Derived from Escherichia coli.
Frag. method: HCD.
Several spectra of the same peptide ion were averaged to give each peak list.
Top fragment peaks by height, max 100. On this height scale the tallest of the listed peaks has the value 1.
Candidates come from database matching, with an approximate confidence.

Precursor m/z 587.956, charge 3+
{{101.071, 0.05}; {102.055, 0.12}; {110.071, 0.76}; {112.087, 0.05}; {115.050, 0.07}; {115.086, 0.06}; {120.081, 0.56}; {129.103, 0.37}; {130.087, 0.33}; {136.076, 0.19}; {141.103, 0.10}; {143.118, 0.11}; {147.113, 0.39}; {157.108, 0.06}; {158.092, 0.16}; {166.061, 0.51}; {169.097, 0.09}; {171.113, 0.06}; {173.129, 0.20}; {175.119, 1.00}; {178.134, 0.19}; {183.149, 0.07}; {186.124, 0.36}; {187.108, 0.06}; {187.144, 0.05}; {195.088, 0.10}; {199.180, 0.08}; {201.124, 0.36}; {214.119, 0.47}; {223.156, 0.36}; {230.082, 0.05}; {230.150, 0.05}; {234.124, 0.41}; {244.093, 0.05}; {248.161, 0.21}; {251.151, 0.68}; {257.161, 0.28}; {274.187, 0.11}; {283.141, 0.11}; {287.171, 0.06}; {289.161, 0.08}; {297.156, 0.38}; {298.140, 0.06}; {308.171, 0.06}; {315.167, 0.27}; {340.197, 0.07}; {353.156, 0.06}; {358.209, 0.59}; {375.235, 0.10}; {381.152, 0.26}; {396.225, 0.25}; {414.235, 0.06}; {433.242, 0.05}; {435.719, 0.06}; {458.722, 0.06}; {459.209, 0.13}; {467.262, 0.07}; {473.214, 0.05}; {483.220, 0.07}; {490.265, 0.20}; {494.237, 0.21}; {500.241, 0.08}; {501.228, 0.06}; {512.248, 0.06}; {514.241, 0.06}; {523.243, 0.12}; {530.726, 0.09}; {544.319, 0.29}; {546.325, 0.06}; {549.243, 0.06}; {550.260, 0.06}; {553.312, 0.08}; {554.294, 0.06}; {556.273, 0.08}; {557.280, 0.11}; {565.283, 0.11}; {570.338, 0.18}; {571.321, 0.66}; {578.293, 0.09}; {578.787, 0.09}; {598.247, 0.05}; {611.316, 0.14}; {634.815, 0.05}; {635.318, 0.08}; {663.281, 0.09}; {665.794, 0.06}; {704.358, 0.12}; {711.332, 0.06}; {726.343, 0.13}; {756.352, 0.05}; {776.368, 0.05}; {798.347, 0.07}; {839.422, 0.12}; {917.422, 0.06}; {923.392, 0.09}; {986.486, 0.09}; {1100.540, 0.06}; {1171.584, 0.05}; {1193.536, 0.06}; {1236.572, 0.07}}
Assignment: LHGGEPANFLDVGGGATK with a sodium ion in place of a proton (+21.982 Da) (unlocalised)
Certainty: confident
Competing matches: none in contention
Organism: Escherichia coli
Explained peaks:
169.097,y1
512.248,y6
611.316,y7
726.343,y8
839.422,y9
986.486,y10
1100.540,y11
1171.584,y12
634.815,y13^2+
756.352,y16^2+
550.260,y17^3+
251.151,b2
308.171,b3
494.237,b5
776.368,b8
711.332,b15^2+
297.156,y7-18^2+
223.156,a2
214.119,int. VGG
244.093,int. GGE
283.141,int. PAN
298.140,int. EPA
381.152,int. HGGE
102.055,imm. E
110.071,imm. H
120.081,imm. F